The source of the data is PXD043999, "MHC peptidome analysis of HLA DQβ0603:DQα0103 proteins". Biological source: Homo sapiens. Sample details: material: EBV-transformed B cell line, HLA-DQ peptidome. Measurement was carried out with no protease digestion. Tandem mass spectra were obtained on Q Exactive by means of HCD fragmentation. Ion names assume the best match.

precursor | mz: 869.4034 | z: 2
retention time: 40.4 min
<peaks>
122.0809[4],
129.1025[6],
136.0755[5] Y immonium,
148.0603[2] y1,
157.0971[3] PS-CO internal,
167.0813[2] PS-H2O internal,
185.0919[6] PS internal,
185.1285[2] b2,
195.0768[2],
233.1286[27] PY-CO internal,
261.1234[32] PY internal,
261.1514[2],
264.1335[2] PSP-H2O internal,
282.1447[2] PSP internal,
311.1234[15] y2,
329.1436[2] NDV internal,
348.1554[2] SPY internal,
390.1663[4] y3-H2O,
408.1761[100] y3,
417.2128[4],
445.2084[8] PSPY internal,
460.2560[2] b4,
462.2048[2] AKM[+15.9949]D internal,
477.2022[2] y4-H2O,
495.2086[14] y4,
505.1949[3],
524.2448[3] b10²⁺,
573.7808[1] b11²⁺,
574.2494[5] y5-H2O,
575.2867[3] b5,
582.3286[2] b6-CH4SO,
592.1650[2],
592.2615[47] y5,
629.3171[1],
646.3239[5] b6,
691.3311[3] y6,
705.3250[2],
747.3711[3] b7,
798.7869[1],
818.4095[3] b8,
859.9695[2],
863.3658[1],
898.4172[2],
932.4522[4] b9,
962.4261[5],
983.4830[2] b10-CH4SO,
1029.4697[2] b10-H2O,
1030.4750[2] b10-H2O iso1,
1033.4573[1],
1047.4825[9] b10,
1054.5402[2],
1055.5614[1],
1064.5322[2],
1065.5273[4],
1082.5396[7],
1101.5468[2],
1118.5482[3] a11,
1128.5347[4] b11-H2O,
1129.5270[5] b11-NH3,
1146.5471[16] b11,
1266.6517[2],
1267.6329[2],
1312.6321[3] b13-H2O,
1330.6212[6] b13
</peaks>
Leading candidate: IAKM[+15.9949]DATANDVPSPYE
Probability: 0.99
PTMs: oxidation on M4 | Molecular formula: C74H116N18O28S | Bond coverage: 13 of 15 | Protein: Protein disulfide-isomerase A3 (PDIA3, P30101) | Protein positions: 431-446 | Taxon: Homo sapiens | Measured neutral mass: 1736.792 Da